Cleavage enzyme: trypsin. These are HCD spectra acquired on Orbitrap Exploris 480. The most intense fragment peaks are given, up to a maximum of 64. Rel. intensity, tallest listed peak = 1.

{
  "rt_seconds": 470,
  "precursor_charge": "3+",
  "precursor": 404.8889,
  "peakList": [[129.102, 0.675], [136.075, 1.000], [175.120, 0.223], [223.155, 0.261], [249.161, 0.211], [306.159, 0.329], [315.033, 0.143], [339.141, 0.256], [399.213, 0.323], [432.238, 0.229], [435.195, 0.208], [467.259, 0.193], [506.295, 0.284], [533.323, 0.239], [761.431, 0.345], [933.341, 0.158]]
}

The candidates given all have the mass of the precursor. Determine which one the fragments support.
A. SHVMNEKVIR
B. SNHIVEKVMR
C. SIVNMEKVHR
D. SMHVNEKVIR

B.

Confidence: secure
Fragment assignments:
mz,ion
175.12,y(1)
306.16,y(2)
339.14,b(3)
399.21,precursor-NH3^3
435.20,b(4)-NH3
506.30,y(8)^2
533.32,y(4)
761.43,y(6)